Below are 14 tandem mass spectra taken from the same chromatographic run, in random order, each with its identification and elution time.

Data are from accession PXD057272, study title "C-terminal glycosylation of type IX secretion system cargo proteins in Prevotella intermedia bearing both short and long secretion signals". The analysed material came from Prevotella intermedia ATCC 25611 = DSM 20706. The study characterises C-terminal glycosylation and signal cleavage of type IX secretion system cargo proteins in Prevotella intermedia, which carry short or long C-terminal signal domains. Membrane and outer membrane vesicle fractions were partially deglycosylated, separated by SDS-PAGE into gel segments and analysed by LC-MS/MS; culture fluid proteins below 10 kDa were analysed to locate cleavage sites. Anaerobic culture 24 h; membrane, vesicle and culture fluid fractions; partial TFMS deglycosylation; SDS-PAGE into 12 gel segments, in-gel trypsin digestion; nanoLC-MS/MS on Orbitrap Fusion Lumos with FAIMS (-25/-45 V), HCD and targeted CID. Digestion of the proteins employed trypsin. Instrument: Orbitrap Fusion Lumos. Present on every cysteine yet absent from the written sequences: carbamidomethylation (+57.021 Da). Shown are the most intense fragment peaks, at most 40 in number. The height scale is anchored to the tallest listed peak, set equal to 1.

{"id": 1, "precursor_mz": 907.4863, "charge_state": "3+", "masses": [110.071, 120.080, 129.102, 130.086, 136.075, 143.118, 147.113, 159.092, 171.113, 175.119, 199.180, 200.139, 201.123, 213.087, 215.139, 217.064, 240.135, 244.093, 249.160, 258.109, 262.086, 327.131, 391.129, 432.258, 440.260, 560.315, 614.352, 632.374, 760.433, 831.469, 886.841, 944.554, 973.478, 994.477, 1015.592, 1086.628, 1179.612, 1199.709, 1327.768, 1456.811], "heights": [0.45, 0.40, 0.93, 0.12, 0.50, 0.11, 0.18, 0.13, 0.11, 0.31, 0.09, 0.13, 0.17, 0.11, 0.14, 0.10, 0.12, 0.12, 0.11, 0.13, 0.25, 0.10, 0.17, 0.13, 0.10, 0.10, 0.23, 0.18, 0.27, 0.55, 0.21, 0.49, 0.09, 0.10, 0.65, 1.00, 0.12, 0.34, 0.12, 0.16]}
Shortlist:
- M(+15.99)NENLNKLYKEQIAALAQSIGSLR 0.99
Identified fragments: 175.119 = y1 | 432.258 = y4 | 632.374 = y6 | 760.433 = y7 | 831.469 = y8 | 944.554 = y9 | 1015.592 = y10 | 1086.628 = y11 | 1199.709 = y12 | 1327.768 = y13 | 1456.811 = y14 | 262.086 = b2 | 391.129 = b3 | 973.478 = b8 | 327.131 = b3-CH4SO | 143.118 = int. IG-CO | 171.113 = int. IG | 201.123 = int. SI | 244.093 = int. NE | 258.109 = int. EQ | 136.075 = immonium Y
RT (min): 48.3

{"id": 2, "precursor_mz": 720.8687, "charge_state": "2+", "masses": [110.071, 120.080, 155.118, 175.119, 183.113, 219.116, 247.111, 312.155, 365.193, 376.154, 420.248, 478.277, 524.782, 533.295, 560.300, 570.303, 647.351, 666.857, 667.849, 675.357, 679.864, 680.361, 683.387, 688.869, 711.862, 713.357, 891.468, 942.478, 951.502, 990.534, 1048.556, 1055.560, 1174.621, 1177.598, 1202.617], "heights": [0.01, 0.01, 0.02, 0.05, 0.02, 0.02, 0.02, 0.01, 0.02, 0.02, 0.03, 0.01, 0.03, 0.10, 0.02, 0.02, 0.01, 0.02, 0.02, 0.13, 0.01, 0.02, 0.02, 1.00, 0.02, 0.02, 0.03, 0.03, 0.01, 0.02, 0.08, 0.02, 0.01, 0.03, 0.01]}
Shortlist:
- M(+15.99)VEPERIFTFR 0.99
Identified fragments: 175.119 = y1 | 570.303 = y4 | 683.387 = y5 | 420.248 = y6 2+ | 533.295 = y8 2+ | 647.351 = y10 2+ | 247.111 = b2 | 376.154 = b3 | 951.502 = y7-NH3 | 1048.556 = y8-NH3 | 524.782 = y8-NH3 2+ | 1177.598 = y9-NH3 | 183.113 = b2-CH4SO | 312.155 = b3-CH4SO | 1202.617 = b10-CH4SO | 219.116 = a2 | 688.869 = precursor-CH4SO 2+ | 711.862 = precursor-H2O 2+ | 120.080 = immonium F
Probably mixed in: VQHLIENGVIIGSGFHVNPK [z=3] - 365.193 = b3 | 478.277 = b4 | 891.468 = b8 | 942.478 = y9 | 990.534 = b9 | 1055.560 = y10
RT (min): 36.9

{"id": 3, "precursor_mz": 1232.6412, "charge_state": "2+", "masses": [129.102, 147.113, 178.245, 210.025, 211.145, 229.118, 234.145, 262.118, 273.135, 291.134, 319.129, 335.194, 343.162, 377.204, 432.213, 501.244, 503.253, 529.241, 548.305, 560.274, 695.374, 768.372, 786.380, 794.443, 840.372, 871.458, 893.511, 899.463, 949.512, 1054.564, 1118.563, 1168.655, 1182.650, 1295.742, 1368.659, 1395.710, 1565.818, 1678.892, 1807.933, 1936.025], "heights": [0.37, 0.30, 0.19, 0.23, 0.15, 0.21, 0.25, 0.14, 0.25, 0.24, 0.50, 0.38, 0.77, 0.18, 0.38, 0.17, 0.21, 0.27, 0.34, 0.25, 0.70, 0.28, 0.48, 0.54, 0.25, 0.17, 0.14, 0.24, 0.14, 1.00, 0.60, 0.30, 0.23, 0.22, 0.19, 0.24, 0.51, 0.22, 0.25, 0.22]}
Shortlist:
- VENWKELGLNSETAVVFNVTSK 0.99
Identified fragments: 147.113 = y1 | 234.145 = y2 | 335.194 = y3 | 548.305 = y5 | 695.374 = y6 | 794.443 = y7 | 893.511 = y8 | 1395.710 = y13 | 1565.818 = y15 | 1678.892 = y16 | 1807.933 = y17 | 1936.025 = y18 | 229.118 = b2 | 343.162 = b3 | 529.241 = b4 | 786.380 = b6 | 899.463 = b7 | 129.102 = y1-H2O | 768.372 = b6-H2O | 501.244 = a4 | 262.118 = int. FN
RT (min): 46.2

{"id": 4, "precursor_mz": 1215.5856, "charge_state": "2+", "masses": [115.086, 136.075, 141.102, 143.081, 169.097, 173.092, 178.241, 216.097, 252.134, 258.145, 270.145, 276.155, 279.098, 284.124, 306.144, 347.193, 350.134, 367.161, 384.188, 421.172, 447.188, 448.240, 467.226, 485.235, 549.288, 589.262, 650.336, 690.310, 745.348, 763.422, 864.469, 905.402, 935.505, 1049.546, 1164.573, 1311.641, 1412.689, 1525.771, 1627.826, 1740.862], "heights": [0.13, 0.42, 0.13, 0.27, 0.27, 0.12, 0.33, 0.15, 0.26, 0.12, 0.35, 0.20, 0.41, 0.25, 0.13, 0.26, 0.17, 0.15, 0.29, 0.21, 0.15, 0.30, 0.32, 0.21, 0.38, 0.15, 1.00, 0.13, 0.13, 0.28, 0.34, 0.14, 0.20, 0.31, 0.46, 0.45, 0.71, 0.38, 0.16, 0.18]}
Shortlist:
- AAYDPATNTLTFDNATITTTAEK 0.99
Identified fragments: 276.155 = y2 | 347.193 = y3 | 448.240 = y4 | 549.288 = y5 | 650.336 = y6 | 763.422 = y7 | 864.469 = y8 | 935.505 = y9 | 1049.546 = y10 | 1164.573 = y11 | 1311.641 = y12 | 1412.689 = y13 | 1525.771 = y14 | 1740.862 = y16 | 143.081 = b2 | 306.144 = b3 | 421.172 = b4 | 589.262 = b6 | 690.310 = b7 | 905.402 = b9 | 258.145 = y2-H2O | 115.086 = a2 | 141.102 = int. PA-CO | 169.097 = int. PA | 173.092 = int. AT | 216.097 = int. TN | 252.134 = int. PAT-H2O | 270.145 = int. PAT | 279.098 = int. YD | 284.124 = int. DPA | 350.134 = int. AYD | 384.188 = int. PATN | 447.188 = int. AYDP | 485.235 = int. PATNT | 136.075 = immonium Y
RT (min): 43.7

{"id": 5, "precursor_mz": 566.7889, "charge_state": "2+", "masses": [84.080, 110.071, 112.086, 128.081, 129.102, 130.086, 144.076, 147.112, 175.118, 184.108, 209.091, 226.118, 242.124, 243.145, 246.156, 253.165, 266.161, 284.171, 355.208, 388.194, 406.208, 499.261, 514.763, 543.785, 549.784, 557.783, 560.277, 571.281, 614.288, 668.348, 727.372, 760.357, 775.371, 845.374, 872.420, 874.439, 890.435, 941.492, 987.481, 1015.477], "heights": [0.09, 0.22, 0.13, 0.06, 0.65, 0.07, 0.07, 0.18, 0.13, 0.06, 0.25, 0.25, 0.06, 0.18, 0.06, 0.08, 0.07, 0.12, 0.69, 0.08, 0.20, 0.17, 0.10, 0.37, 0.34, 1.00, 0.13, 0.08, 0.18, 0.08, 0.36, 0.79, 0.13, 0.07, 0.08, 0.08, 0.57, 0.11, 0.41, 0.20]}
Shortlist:
- NKYIDGSAHK 0.99
Identified fragments: 147.112 = y1 | 284.171 = y2 | 355.208 = y3 | 499.261 = y5 | 614.288 = y6 | 727.372 = y7 | 890.435 = y8 | 243.145 = b2 | 406.208 = b3 | 129.102 = y1-H2O | 130.086 = y1-NH3 | 266.161 = y2-H2O | 872.420 = y8-H2O | 226.118 = b2-NH3 | 388.194 = b3-H2O | 760.357 = b7-H2O | 557.783 = precursor-H2O 2+ | 84.080 = immonium K-NH3 | 110.071 = immonium H
RT (min): 17.8

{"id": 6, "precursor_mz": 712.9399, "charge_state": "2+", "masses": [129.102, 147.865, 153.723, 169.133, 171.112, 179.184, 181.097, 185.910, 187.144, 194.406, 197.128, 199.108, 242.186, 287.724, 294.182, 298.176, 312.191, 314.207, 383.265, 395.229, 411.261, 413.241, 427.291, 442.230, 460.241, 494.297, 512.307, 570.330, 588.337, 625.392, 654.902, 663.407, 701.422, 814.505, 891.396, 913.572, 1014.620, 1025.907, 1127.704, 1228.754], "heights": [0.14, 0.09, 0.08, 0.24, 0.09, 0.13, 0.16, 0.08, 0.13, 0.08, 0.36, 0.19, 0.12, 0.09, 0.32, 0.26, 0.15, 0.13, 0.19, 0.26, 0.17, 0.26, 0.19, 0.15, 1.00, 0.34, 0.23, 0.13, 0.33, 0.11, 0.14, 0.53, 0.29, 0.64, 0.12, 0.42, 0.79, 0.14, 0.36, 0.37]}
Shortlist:
- VPTLTVIIKPTDK 0.99
Identified fragments: 460.241 = y4 | 588.337 = y5 | 701.422 = y6 | 814.505 = y7 | 913.572 = y8 | 1014.620 = y9 | 1127.704 = y10 | 1228.754 = y11 | 663.407 = y12 2+ | 197.128 = b2 | 298.176 = b3 | 411.261 = b4 | 512.307 = b5 | 129.102 = y1-H2O | 442.230 = y4-H2O | 570.330 = y5-H2O | 494.297 = b5-H2O | 169.133 = a2 | 383.265 = a4 | 171.112 = int. PT-CO | 181.097 = int. PT-H2O | 199.108 = int. PT | 242.186 = int. IK | 294.182 = int. PTL-H2O | 312.191 = int. PTL | 314.207 = int. LTV | 413.241 = int. PTLT | 427.291 = int. LTVI | 625.392 = int. PTLTVI
RT (min): 36.6

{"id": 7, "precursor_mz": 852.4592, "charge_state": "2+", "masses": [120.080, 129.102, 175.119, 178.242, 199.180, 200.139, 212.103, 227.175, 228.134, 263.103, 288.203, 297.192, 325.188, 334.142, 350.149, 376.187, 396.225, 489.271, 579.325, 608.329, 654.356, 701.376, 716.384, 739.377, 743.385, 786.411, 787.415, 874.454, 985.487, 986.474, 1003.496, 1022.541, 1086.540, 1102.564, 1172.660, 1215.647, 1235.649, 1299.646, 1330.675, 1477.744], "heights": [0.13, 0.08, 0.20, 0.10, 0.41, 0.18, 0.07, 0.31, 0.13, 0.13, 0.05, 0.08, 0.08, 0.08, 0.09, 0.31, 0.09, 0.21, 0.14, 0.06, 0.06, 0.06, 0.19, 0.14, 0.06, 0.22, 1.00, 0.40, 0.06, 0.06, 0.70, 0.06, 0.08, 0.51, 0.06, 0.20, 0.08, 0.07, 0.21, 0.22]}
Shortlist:
- ILFDLVESAHYQLR 0.99
Identified fragments: 175.119 = y1 | 288.203 = y2 | 579.325 = y4 | 716.384 = y5 | 787.415 = y6 | 874.454 = y7 | 1003.496 = y8 | 1102.564 = y9 | 1215.647 = y10 | 608.329 = y10 2+ | 1330.675 = y11 | 1477.744 = y12 | 739.377 = y12 2+ | 227.175 = b2 | 489.271 = b4 | 985.487 = y8-H2O | 986.474 = y8-NH3 | 199.180 = a2 | 263.103 = int. FD | 376.187 = int. LFD | 120.080 = immonium F
RT (min): 46.2

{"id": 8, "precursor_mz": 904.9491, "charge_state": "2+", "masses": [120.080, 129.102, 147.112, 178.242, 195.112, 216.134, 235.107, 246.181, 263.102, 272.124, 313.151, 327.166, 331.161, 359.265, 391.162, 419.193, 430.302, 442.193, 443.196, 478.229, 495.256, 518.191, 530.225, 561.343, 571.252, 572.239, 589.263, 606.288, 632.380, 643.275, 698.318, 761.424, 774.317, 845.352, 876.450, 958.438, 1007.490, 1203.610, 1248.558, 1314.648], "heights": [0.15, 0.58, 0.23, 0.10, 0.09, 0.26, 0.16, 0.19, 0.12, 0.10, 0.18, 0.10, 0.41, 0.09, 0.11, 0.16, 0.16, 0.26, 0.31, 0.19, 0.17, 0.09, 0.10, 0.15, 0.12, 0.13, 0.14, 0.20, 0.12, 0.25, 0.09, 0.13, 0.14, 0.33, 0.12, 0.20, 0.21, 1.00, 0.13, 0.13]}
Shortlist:
- SKDFQPVMDEAMALVK 0.99
Identified fragments: 147.112 = y1 | 246.181 = y2 | 359.265 = y3 | 430.302 = y4 | 561.343 = y5 | 632.380 = y6 | 761.424 = y7 | 876.450 = y8 | 1007.490 = y9 | 1203.610 = y11 | 216.134 = b2 | 331.161 = b3 | 478.229 = b4 | 606.288 = b5 | 589.263 = b10 2+ | 1248.558 = b11 | 129.102 = y1-H2O | 1314.648 = y12-NH3 | 313.151 = b3-H2O | 235.107 = int. DF-CO | 263.102 = int. DF | 391.162 = int. DFQ | 443.196 = int. PVMD | 572.239 = int. PVMDE | 643.275 = int. PVMDEA | 120.080 = immonium F
RT (min): 46.0

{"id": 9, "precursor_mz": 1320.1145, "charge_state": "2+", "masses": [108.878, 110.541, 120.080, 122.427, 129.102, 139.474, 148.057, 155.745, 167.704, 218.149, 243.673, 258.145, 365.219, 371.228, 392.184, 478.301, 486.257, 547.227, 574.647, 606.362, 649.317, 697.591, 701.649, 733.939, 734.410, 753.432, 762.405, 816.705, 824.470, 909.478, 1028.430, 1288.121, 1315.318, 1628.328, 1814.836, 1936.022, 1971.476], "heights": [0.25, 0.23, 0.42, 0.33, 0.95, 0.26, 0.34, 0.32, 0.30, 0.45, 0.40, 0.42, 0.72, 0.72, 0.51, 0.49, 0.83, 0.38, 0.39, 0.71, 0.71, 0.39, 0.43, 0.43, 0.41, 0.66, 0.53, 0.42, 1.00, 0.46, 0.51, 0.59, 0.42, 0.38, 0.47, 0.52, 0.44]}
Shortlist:
- KEIDYIFDM(+15.99)DDDDLAAFQLFAK 0.99
Identified fragments: 218.149 = y2 | 365.219 = y3 | 478.301 = y4 | 606.362 = y5 | 753.432 = y6 | 824.470 = y7 | 258.145 = b2 | 371.228 = b3 | 486.257 = b4 | 649.317 = b5 | 762.405 = b6 | 909.478 = b7 | 129.102 = y1-H2O | 734.410 = a6 | 1288.121 = precursor-CH4SO 2+ | 392.184 = int. IDY | 120.080 = immonium F
RT (min): 56.0

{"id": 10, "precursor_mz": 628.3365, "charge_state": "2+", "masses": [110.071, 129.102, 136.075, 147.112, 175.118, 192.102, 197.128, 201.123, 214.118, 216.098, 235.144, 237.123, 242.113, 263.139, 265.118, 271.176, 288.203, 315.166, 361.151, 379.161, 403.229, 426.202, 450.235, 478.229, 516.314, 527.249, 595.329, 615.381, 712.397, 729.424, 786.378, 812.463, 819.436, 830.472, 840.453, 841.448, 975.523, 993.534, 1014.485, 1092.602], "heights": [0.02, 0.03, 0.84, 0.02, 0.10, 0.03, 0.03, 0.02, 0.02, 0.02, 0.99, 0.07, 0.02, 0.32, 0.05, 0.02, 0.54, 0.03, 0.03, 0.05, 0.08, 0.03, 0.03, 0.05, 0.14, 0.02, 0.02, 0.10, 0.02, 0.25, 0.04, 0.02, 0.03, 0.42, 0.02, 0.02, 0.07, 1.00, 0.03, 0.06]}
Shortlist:
- YVYTNVIDLR 0.99
Identified fragments: 175.118 = y1 | 288.203 = y2 | 403.229 = y3 | 516.314 = y4 | 615.381 = y5 | 729.424 = y6 | 830.472 = y7 | 993.534 = y8 | 1092.602 = y9 | 263.139 = b2 | 426.202 = b3 | 527.249 = b4 | 271.176 = y2-NH3 | 712.397 = y6-NH3 | 812.463 = y7-H2O | 975.523 = y8-H2O | 235.144 = a2 | 214.118 = int. NV | 216.098 = int. TN | 237.123 = int. YT-CO | 265.118 = int. YT | 315.166 = int. TNV | 361.151 = int. YTN-H2O | 379.161 = int. YTN | 478.229 = int. VYTN | 136.075 = immonium Y
RT (min): 41.2

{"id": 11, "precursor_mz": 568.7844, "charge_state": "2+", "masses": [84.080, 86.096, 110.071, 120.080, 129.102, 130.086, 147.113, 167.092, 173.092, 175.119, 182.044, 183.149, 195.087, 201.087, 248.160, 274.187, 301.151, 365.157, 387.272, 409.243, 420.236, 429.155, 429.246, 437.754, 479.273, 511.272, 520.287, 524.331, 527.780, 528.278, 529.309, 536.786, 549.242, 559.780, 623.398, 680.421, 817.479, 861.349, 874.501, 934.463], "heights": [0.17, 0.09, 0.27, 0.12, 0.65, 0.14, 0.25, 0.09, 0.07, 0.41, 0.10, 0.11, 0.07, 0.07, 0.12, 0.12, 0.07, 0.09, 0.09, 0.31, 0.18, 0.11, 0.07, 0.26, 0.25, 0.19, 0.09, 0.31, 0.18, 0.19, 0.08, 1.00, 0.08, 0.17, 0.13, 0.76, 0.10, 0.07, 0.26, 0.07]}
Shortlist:
- DM(+15.99)GHGVHLVR 0.99
Identified fragments: 175.119 = y1 | 274.187 = y2 | 387.272 = y3 | 524.331 = y4 | 623.398 = y5 | 680.421 = y6 | 817.479 = y7 | 409.243 = y7 2+ | 874.501 = y8 | 437.754 = y8 2+ | 511.272 = y9 2+ | 479.273 = y9-CH4SO 2+ | 549.242 = b6-CH4SO | 536.786 = precursor-CH4SO 2+ | 559.780 = precursor-H2O 2+ | 167.092 = int. GH-CO | 195.087 = int. GH | 86.096 = immonium L/I | 110.071 = immonium H
RT (min): 21.4

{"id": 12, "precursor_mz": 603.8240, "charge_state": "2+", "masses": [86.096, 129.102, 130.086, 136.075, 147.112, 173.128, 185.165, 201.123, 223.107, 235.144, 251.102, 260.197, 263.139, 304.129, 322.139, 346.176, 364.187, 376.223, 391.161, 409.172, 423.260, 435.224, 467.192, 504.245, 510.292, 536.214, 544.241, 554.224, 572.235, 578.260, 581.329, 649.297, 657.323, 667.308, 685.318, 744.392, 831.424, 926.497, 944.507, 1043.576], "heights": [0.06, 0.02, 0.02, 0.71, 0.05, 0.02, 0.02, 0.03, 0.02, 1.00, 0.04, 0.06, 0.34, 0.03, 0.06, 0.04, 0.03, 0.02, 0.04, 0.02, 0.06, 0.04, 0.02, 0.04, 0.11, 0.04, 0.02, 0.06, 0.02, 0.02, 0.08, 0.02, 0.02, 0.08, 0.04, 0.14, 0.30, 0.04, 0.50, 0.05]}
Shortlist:
- YVLSYASYIK 0.99
Identified fragments: 147.112 = y1 | 260.197 = y2 | 423.260 = y3 | 510.292 = y4 | 581.329 = y5 | 744.392 = y6 | 831.424 = y7 | 944.507 = y8 | 1043.576 = y9 | 263.139 = b2 | 376.223 = b3 | 129.102 = y1-H2O | 130.086 = y1-NH3 | 364.187 = y6-NH3 2+ | 926.497 = y8-H2O | 235.144 = a2 | 173.128 = int. LS-CO | 201.123 = int. LS | 223.107 = int. SY-CO | 251.102 = int. SY | 304.129 = int. SYA-H2O | 322.139 = int. SYA | 409.172 = int. SYAS | 435.224 = int. LSYA | 86.096 = immonium L/I | 136.075 = immonium Y
RT (min): 40.2

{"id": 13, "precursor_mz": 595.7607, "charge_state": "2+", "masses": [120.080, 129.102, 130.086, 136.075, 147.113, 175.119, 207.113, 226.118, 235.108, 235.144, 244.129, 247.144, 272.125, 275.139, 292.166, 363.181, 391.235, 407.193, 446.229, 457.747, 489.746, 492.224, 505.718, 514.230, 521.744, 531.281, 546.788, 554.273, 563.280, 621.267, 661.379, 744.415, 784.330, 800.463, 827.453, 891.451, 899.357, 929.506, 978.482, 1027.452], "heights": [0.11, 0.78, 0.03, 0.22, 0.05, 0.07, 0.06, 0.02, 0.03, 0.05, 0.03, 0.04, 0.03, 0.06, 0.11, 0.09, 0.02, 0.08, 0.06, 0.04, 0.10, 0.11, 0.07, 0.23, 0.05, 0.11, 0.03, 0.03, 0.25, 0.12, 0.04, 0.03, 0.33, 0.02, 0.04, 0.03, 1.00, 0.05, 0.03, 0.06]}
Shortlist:
- YKDYEEGMR 0.99
Identified fragments: 175.119 = y1 | 363.181 = y3 | 492.224 = y4 | 621.267 = y5 | 784.330 = y6 | 899.357 = y7 | 1027.452 = y8 | 514.230 = y8 2+ | 292.166 = b2 | 407.193 = b3 | 505.718 = y8-NH3 2+ | 275.139 = b2-NH3 | 244.129 = int. KD | 136.075 = immonium Y
RT (min): 22.0

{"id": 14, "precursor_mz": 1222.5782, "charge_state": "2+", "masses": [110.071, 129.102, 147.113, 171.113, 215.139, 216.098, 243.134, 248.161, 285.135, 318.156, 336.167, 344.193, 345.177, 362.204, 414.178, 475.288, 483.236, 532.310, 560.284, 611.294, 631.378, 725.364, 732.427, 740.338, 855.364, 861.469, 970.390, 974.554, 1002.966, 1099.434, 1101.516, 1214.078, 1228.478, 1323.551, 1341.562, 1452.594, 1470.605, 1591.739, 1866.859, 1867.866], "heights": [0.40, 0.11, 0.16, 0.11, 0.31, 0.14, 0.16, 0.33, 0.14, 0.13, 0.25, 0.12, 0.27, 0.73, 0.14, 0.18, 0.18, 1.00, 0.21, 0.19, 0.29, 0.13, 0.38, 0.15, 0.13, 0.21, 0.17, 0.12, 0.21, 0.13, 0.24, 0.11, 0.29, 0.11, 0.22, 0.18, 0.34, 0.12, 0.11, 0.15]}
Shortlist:
- EIPTHFQEDDEEIETVGINTK 0.99
Identified fragments: 147.113 = y1 | 248.161 = y2 | 362.204 = y3 | 475.288 = y4 | 532.310 = y5 | 631.378 = y6 | 732.427 = y7 | 861.469 = y8 | 974.554 = y9 | 1591.739 = y14 | 1866.859 = y16 | 1101.516 = y19 2+ | 243.134 = b2 | 725.364 = b6 | 1341.562 = b11 | 1470.605 = b12 | 129.102 = y1-H2O | 344.193 = y3-H2O | 345.177 = y3-NH3 | 560.284 = b5-H2O | 1323.551 = b11-H2O | 1452.594 = b12-H2O | 215.139 = a2 | 171.113 = int. GI | 216.098 = int. NT | 285.135 = int. HF | 318.156 = int. PTH-H2O | 336.167 = int. PTH | 483.236 = int. PTHF | 611.294 = int. PTHFQ | 740.338 = int. PTHFQE | 110.071 = immonium H | 1867.866 = y16 M+1
RT (min): 39.2